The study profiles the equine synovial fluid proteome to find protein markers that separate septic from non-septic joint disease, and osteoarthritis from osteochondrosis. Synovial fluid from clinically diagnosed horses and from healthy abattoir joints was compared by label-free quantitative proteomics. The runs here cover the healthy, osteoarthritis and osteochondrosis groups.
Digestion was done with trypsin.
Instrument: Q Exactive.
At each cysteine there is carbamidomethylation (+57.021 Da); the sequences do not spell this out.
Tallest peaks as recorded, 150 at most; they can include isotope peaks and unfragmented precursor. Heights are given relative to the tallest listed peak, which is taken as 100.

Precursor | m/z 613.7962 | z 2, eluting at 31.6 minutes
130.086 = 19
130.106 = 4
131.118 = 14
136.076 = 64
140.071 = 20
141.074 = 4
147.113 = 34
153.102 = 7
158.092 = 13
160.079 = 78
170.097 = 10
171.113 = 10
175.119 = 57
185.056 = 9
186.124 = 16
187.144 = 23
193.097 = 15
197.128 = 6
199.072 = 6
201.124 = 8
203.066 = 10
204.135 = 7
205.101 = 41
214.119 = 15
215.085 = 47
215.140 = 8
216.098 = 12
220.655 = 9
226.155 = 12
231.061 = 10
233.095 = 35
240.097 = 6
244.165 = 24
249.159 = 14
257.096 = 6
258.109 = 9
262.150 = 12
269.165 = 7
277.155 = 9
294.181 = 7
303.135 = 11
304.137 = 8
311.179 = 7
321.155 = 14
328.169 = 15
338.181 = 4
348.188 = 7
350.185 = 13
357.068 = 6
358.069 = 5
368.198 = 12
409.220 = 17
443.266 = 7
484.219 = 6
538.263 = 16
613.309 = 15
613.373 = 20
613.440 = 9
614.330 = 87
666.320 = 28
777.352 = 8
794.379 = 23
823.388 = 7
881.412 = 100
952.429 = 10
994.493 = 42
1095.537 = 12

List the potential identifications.
MTISQQEFSR (firm)

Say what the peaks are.
y7 (881.412); y1 (175.119); b2-H2O (215.085); y8 (994.493); a2 (205.101); b2 (233.095); y5 (666.320); y6 (794.379); internal-TI-CO (187.144); y3 (409.220); y4 (538.263); b3-H2O (328.169); y1-NH3 (158.092); y2 (262.150); y9 (1095.537); internal-SQ (216.098); internal-QE (258.109); internal-TI (215.140); internal-IS (201.124); y6-NH3 (777.352); internal-TI-H2O (197.128); internal-QE-H2O (240.097)